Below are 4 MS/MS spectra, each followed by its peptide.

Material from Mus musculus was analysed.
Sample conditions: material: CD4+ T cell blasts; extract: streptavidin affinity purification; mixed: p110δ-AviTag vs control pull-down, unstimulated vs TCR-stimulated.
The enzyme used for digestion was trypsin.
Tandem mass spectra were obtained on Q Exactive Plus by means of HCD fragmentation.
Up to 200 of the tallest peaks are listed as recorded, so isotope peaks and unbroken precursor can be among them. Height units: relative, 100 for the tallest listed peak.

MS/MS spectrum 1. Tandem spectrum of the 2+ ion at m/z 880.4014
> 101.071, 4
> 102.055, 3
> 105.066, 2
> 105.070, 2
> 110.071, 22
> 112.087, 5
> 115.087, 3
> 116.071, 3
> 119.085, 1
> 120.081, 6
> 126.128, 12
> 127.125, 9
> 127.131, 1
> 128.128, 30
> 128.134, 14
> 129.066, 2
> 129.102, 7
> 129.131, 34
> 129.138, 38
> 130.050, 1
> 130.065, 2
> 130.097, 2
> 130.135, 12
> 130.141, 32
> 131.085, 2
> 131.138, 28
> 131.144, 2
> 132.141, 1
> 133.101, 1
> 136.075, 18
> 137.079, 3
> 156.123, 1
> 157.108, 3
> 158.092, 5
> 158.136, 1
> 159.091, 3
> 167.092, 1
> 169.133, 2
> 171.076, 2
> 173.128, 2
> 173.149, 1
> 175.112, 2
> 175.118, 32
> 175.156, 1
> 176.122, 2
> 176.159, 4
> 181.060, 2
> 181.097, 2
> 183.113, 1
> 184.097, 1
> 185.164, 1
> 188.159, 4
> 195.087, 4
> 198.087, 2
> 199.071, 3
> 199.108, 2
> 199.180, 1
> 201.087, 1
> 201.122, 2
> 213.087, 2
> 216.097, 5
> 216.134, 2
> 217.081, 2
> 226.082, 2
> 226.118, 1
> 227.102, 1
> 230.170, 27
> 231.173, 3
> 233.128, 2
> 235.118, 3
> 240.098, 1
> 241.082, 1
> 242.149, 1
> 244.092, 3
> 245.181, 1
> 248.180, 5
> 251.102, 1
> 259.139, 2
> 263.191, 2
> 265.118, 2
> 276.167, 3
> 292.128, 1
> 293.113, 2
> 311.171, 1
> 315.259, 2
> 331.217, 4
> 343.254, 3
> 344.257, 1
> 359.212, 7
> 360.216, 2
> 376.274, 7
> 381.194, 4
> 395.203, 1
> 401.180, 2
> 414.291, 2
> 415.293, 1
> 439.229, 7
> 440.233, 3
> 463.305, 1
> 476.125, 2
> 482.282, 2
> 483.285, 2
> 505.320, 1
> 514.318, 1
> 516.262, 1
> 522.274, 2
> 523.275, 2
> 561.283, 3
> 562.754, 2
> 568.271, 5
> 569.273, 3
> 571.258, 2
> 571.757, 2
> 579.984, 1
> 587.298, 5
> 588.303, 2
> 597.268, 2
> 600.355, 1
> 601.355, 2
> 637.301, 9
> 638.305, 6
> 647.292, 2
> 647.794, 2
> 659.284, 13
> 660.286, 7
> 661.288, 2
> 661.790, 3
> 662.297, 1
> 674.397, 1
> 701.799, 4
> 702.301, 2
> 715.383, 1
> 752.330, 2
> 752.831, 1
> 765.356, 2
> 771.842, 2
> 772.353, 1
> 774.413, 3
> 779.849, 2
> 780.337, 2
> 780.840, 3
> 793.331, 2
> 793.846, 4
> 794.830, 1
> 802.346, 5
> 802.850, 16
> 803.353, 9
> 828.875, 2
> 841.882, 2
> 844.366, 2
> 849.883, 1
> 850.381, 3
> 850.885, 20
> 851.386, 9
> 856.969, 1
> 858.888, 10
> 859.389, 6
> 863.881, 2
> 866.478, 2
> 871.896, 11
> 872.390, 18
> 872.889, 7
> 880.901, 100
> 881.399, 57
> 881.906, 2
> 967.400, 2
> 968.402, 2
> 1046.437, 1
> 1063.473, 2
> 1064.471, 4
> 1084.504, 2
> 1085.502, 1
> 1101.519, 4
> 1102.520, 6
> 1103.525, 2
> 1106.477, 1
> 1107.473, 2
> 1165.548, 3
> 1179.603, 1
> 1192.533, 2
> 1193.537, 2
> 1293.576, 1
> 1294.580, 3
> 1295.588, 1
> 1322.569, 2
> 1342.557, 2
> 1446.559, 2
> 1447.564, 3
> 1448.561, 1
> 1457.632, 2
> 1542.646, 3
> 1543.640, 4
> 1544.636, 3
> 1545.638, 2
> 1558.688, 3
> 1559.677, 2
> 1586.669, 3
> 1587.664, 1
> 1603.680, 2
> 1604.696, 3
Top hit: [TMT6plex]-EYDQLYEEYTR, carrying a sodium ion in place of a proton (+21.982 Da) at an undetermined site - 90%
Peak identities:
reporter 129.14
reporter 129.13
reporter 130.14
y1 175.12
reporter 128.13
reporter 131.14
whole tag 230.17
imm. Y 136.08
reporter 128.13
b3 659.28
reporter 126.13
reporter 130.14
parent-NH3^2 871.90
reporter 127.13
b3 iso1 660.29
b1 359.21
y3 439.23
imm. R-NH3 112.09
y1-NH3 158.09
y4 568.27
a1 331.22
imm. Q 101.07
y8 1101.52
whole tag iso1 231.17
imm. E 102.06
y4 iso1 569.27
y1-H2O 157.11
y3 iso1 440.23
y2 276.17
imm. Y iso1 137.08
b3 iso2 661.29
y2-NH3 259.14
b7 iso1 1193.54
reporter 131.14
b1 iso1 360.22
y1 iso1 176.12
b7 1192.53
b2 522.27
reporter 127.13
b3 iso3 662.30
reporter iso1 132.14

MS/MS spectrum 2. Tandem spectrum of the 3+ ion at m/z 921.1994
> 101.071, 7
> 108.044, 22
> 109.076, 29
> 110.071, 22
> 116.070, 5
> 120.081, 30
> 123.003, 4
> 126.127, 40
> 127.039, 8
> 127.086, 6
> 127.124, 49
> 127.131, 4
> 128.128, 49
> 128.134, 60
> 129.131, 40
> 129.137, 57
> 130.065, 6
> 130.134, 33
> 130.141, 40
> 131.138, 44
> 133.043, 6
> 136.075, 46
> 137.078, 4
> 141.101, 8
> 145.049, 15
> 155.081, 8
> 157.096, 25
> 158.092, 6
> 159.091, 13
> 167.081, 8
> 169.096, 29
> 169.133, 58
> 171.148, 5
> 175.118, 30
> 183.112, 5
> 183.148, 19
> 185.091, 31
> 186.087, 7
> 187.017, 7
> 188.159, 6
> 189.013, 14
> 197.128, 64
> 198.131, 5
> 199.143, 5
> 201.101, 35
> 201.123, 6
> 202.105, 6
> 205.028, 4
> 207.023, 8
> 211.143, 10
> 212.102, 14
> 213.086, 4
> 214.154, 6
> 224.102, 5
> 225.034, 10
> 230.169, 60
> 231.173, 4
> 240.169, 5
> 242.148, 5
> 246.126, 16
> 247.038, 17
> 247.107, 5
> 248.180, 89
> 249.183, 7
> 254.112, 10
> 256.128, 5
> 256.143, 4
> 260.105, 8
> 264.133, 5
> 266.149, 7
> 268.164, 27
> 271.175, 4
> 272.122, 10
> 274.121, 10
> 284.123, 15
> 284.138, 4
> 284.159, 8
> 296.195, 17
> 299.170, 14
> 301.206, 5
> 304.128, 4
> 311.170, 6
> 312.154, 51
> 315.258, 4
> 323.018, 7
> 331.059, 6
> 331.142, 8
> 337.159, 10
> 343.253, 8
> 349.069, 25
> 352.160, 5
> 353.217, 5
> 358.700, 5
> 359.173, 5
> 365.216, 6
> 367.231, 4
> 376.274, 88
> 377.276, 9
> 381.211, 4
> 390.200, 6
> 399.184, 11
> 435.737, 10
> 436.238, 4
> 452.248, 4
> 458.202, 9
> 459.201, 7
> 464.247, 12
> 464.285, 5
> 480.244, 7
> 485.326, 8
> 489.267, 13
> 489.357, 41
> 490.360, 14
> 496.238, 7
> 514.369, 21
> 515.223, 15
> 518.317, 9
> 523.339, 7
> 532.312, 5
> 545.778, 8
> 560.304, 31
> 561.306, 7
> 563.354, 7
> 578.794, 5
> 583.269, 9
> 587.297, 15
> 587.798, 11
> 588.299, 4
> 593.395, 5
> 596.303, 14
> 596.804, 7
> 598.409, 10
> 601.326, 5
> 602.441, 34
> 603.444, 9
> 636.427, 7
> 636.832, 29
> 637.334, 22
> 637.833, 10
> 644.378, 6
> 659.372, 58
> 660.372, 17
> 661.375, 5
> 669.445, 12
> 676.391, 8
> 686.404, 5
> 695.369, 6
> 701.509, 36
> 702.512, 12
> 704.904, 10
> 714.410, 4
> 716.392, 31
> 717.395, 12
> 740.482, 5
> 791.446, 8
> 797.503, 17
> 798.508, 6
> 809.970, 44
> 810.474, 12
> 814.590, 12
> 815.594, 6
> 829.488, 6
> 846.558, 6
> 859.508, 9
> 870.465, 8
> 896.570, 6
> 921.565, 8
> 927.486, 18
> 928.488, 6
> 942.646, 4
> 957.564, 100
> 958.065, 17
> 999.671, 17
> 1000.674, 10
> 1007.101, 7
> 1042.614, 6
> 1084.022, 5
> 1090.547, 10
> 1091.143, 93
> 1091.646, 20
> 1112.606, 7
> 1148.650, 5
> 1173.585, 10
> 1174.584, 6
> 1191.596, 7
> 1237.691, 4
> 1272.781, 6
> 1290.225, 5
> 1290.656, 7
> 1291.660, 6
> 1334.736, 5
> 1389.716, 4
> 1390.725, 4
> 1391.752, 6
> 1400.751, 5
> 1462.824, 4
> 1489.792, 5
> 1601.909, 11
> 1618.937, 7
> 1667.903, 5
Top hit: [TMT6plex]-C[Carbamidomethyl]VAVGPGGYTVVVC[Carbamidomethyl]IGQIVLLK[TMT6plex] via the M+1 peak - 99%
Peak identities:
y1 376.27
whole tag 230.17
reporter 128.13
b4 659.37
reporter 129.14
reporter 128.13
reporter 127.12
imm. Y 136.08
reporter 131.14
y2 489.36
reporter 130.14
reporter 129.13
reporter 126.13
y4 701.51
y3 602.44
reporter 130.13
b5 716.39
b3 560.30
b8 927.49
y7 999.67
b4 iso1 660.37
y2 iso1 490.36
internal-GPG 212.10
internal-IGQ 299.17
b2 489.27
y4 iso1 702.51
b5 iso1 717.40
y5 814.59
y7 iso1 1000.67
b9 1090.55
b10-H2O 1173.59
y1 iso1 377.28
y3 iso1 603.44
b7 870.47
internal-C[Carbamidomethyl]IG 331.14
b3 iso1 561.31
internal-C[Carbamidomethyl]IGQ 459.20
b10 1191.60
imm. Q 101.07
b11 1290.66
y18-H2O^2 1042.61
b1 390.20
b8 iso1 928.49
imm. C(cam) 133.04
b10-H2O iso1 1174.58
b11 iso1 1291.66
internal-VGPG 311.17
y9 1272.78
y5 iso1 815.59
internal-VVC[Carbamidomethyl] 359.17
a3 532.31
b4 iso2 661.38
whole tag iso1 231.17
reporter 127.13
imm. Y iso1 137.08
y6 942.65

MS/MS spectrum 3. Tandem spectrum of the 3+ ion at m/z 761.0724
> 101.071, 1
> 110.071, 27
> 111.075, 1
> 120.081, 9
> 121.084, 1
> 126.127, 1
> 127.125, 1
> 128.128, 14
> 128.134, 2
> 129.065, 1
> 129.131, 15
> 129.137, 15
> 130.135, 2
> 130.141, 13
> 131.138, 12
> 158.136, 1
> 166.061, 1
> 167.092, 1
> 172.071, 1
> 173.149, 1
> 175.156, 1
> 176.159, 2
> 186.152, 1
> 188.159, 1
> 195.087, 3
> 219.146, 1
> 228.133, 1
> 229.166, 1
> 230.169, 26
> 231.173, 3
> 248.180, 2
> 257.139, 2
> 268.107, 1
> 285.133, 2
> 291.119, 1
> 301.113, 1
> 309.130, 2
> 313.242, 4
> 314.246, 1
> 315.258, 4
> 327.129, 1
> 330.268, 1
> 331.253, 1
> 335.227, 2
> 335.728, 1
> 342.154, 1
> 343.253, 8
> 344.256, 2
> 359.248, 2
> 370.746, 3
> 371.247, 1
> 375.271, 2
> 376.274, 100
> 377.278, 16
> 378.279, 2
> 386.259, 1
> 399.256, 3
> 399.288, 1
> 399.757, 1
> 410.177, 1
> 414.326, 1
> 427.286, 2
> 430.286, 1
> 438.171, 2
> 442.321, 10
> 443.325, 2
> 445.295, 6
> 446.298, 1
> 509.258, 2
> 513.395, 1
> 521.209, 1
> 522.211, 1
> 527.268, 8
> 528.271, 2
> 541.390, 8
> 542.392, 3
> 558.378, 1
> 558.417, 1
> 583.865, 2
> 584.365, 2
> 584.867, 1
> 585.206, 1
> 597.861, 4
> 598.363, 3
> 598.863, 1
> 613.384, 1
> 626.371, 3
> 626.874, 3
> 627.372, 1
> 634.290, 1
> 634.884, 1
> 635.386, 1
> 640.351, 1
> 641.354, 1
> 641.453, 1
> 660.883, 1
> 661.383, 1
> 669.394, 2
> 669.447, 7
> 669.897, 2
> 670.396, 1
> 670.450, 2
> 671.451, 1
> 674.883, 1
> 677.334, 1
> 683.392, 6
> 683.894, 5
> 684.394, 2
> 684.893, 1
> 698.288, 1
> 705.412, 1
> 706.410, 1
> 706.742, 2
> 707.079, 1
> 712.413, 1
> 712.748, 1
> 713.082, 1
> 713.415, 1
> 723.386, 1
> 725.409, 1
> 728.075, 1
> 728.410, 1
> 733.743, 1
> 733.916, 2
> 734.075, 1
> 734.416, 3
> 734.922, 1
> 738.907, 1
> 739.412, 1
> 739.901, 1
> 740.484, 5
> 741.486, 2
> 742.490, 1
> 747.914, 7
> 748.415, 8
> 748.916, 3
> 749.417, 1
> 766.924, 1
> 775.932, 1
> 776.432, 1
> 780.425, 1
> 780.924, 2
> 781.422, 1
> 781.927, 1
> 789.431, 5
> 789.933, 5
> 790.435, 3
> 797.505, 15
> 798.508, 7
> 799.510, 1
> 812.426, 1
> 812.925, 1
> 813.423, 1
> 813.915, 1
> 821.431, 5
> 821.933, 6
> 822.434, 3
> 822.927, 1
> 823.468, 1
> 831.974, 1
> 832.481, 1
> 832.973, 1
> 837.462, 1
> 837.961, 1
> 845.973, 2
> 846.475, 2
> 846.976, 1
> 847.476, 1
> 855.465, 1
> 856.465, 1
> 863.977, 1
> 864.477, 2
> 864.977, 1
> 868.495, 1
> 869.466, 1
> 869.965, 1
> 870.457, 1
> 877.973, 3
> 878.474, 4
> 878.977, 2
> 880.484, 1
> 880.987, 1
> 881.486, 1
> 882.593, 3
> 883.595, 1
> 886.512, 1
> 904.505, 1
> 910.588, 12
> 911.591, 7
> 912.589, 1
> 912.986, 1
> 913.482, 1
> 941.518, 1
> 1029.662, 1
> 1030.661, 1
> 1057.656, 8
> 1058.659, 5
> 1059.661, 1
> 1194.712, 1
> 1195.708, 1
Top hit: [TMT6plex]-LVVQAGLFHGNEM[Oxidation]LC[Trioxidation]K[TMT6plex] - 90%
Peak identities:
y1 376.27
imm. H 110.07
whole tag 230.17
y1 iso1 377.28
reporter 129.13
b6 797.51
reporter 129.14
reporter 128.13
reporter 130.14
reporter 131.14
b7 910.59
b2 442.32
imm. F 120.08
b1 343.25
b8 1057.66
y2 527.27
b12^2 iso1 748.42
b3 541.39
b12^2 747.91
b4 669.45
b6 iso1 798.51
b7 iso1 911.59
b13^2 iso1 821.93
b11^2 683.39
b8 iso1 1058.66
b13^2 821.43
b5 740.48
b11^2 iso1 683.89
b9^2 597.86
b14^2 iso1 878.47
a1 315.26
b10^2 626.37
b9^2 iso1 598.36
a7 882.59
b13^2 iso2 822.43
internal-HG 195.09
b14^2 877.97
b12^2 iso2 748.92
b10^2 iso1 626.87
whole tag iso1 231.17
b3 iso1 542.39
internal-FH 285.13
b4 iso1 670.45
y2-H2O 509.26
internal-FH-CO 257.14
b11^2 iso2 684.39
b2 iso1 443.33
y2 iso1 528.27
y1-NH3 359.25
internal-HGNE 438.17
b5 iso1 741.49
reporter 128.13
b1 iso1 344.26
reporter 130.14
y1 iso2 378.28
b14^2 iso2 878.98
internal-HGN 309.13
b8 iso2 1059.66
a7 iso1 883.60
imm. H iso1 111.08
a8 1029.66
b13-NH3^2 812.93
y3 640.35
b7 iso2 912.59
a2 414.33
b6 iso2 799.51
reporter 127.13
b9^2 iso2 598.86
a3 513.40
b10^2 iso2 627.37
b13-NH3^2 iso1 813.42
b12-H2O^2 iso1 739.41
internal-FHG 342.15
a8 iso1 1030.66
reporter 126.13
b9 1194.71
imm. Q 101.07
b14-NH3^2 iso1 869.97
imm. F iso1 121.08
internal-VQ 228.13
b11-NH3^2 674.88
b12^2 iso3 749.42
y4-CH4SO 723.39
b11^2 iso3 684.89
internal-GN 172.07
internal-GNE 301.11
b13-H2O^2 812.43
a4 641.45
b4 iso2 671.45
b9 iso1 1195.71
b5 iso2 742.49
y3 iso1 641.35
internal-HG-CO 167.09
internal-AG 129.07
b12-H2O^2 738.91
b14-NH3^2 869.47

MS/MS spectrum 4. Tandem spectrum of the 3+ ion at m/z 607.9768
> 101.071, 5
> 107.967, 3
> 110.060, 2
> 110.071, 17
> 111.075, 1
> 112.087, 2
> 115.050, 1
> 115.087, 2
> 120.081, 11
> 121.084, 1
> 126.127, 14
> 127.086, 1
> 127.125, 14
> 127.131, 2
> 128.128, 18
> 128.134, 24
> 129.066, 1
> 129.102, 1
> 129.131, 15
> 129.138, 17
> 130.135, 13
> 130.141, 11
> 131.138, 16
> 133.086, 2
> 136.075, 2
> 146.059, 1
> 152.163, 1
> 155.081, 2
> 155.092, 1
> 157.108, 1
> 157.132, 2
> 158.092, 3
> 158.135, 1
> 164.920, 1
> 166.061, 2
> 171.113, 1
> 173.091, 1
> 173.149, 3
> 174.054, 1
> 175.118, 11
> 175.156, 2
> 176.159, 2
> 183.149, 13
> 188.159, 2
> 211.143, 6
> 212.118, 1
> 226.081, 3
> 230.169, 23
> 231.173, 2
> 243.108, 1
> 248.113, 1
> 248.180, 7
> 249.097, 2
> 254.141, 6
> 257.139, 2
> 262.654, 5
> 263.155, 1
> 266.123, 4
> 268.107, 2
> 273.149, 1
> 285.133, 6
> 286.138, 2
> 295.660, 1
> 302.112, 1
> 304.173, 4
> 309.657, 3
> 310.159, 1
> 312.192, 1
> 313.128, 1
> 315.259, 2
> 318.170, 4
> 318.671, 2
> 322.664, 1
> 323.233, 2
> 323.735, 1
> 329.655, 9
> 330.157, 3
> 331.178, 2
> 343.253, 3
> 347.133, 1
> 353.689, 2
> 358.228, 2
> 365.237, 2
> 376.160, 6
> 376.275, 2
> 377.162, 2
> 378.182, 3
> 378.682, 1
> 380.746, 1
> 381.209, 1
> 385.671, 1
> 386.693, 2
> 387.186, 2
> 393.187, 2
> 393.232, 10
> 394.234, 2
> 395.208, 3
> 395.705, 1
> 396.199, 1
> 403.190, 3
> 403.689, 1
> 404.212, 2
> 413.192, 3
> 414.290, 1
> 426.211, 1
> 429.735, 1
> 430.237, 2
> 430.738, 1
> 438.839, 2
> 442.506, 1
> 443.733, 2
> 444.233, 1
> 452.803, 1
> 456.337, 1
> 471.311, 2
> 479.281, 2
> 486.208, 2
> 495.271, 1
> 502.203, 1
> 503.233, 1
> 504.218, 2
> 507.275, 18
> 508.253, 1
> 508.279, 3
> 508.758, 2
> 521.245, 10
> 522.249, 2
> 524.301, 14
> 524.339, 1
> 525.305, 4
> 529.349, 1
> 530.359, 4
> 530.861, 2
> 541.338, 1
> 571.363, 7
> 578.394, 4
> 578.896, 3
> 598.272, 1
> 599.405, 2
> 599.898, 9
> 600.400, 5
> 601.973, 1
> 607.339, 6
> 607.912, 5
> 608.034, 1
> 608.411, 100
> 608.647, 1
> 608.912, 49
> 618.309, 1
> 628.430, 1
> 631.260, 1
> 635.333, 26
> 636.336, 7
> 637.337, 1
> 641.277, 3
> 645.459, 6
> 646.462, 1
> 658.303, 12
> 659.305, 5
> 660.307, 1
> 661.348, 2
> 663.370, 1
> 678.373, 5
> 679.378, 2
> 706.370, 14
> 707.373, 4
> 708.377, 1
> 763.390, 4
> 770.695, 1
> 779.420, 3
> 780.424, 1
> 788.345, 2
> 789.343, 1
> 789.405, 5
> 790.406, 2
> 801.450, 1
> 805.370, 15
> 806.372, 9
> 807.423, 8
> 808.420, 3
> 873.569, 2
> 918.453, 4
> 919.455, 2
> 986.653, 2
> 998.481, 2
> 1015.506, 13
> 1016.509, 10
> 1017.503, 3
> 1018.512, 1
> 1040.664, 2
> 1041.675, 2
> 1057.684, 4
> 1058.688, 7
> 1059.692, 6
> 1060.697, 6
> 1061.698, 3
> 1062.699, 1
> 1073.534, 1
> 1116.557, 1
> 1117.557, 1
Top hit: [TMT6plex]-YNQATPIFHQW[Dioxidation]R - 90%
Peak identities:
b3 635.33
reporter 128.13
whole tag 230.17
b2 507.28
reporter 128.13
reporter 129.14
imm. H 110.07
reporter 131.14
y5 805.37
reporter 129.13
reporter 126.13
b4 706.37
reporter 127.13
y7 1015.51
internal-PI-CO 183.15
reporter 130.14
y4 658.30
reporter 130.14
y1 175.12
imm. F 120.08
b1 393.23
y3 521.25
y7 iso1 1016.51
y4^2 329.66
y5 iso1 806.37
b5 807.42
b3 iso1 636.34
y2-NH3 376.16
internal-PI 211.14
internal-FH 285.13
a4 678.37
y4 iso1 659.31
b5-H2O 789.41
imm. Q 101.07
b4 iso1 707.37
y6 918.45
internal-HQ 266.12
b5 iso1 808.42
a5 779.42
y1-NH3 158.09
b2 iso1 508.28
y4^2 iso1 330.16
y4-NH3 641.28
internal-FHQ 413.19
y5^2 403.19
y3 iso1 522.25
a1 365.24
b5-H2O iso1 790.41
imm. Y 136.08
y2 393.19
b1 iso1 394.23
internal-FH-CO 257.14
internal-AT-H2O 155.08
y3-NH3 504.22
y5-NH3 788.35
whole tag iso1 231.17
y6 iso1 919.46
a2 479.28
y7^2 iso1 508.76
y2-NH3 iso1 377.16
imm. R-NH3 112.09
internal-FH iso1 286.14
y7-NH3 998.48
reporter 127.13
a4 iso1 679.38
y7^2 508.25
internal-AT 173.09
internal-PIFH 495.27
internal-QW[Dioxidation] 347.13
imm. H iso1 111.08
b3-NH3 618.31
y5^2 iso1 403.69
b4 iso2 708.38
b3 iso2 637.34
y8 1116.56
y4 iso2 660.31
y5-NH3 iso1 789.34
y8 iso1 1117.56
parent-H2O^3 601.97
internal-NQ 243.11
y3-H2O 503.23
internal-FHQW[Dioxidation] 631.26
imm. F iso1 121.08
internal-TPI 312.19
y1-H2O 157.11
a5 iso1 780.42